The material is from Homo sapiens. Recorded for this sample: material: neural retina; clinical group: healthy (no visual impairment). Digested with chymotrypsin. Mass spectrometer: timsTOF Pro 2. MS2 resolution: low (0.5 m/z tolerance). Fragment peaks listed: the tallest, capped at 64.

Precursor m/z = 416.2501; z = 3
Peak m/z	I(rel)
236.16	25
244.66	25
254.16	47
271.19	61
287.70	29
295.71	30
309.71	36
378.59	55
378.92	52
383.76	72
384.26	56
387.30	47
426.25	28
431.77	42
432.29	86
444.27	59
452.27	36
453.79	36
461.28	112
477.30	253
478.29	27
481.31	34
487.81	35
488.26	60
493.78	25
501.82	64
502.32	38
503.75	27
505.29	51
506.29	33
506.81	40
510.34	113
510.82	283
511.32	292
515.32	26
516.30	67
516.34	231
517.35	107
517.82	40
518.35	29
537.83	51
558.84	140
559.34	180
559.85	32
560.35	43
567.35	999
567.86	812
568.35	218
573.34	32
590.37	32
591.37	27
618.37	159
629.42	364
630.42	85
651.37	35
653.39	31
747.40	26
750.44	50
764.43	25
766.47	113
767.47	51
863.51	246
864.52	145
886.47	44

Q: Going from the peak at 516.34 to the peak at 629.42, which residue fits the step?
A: Gap: 113.08 | Match: leucine or isoleucine (L/I) | Residue mass: 113.08

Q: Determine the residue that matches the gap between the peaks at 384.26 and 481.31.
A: gap=97.05; residue=proline (P); residue mass=97.05

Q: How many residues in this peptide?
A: Its length is 10 residues.

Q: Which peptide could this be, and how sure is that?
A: INRPHLERVL [very strong]

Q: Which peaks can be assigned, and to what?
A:
309.71	b5++
383.76	y6++
384.26	b3+
387.30	y3+
432.29	y7++
481.31	b4+
510.34	y8++
516.34	y4+
517.35	y4+ M+1
567.35	y9++
618.37	b5+
629.42	y5+
630.42	y5+ M+1
766.47	y6+
767.47	y6+ M+1
863.51	y7+
864.52	y7+ M+1

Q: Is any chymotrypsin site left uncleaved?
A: 1; cleavage was missed after L6.

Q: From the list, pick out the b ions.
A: b3, b4 and b5.

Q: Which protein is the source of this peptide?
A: 4-trimethylaminobutyraldehyde dehydrogenase (ALDH9A1, P49189), residues 331 to 340.

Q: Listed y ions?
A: y3, y4, y5, y6, y7, y8 and y9.